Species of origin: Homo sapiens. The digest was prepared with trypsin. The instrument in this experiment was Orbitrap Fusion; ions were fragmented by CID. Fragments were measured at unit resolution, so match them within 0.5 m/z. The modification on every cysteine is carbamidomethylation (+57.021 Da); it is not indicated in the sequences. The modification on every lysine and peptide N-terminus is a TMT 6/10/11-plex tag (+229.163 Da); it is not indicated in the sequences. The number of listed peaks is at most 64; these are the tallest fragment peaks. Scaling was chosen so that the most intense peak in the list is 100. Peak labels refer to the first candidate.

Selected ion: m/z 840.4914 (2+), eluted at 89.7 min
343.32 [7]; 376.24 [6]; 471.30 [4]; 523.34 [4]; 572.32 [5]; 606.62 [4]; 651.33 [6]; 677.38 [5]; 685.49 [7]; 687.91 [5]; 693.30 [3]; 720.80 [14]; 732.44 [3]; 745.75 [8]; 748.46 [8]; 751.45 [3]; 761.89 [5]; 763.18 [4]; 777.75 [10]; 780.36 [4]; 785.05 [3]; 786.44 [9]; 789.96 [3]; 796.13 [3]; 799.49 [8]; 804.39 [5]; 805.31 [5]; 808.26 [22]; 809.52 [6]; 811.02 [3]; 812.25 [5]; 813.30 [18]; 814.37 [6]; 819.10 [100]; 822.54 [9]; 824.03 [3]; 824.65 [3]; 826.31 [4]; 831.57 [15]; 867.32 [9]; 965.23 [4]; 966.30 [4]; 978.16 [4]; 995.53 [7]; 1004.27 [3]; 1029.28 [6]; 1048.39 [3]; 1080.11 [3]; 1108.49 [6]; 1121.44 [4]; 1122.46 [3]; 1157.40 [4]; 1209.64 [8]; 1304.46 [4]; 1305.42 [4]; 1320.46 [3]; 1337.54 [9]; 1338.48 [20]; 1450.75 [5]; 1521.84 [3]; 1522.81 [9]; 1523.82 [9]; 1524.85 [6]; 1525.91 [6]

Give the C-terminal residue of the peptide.
Lysine, i.e. K.

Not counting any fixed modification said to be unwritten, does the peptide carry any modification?
None.

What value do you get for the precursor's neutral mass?
1678.968 Da, the result of (m/z minus 1.00728) times 2.

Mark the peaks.
* 343.32 = b1
* 376.24 = y1
* 471.30 = b2
* 523.34 = y2
* 572.32 = b3
* 651.33 = y3
* 685.49 = b4
* 780.36 = y4
* 813.30 = b5
* 814.37 = b5 M+1
* 831.57 = precursor-H2O++
* 867.32 = y5
* 995.53 = y6
* 1108.49 = y7
* 1157.40 = b8
* 1209.64 = y8
* 1304.46 = b9
* 1305.42 = b9 M+1
* 1337.54 = y9

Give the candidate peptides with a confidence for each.
LQTLQSEQFK
Chance of being right: 99%

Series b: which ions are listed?
b1, b2, b3, b4, b5, b8 and b9.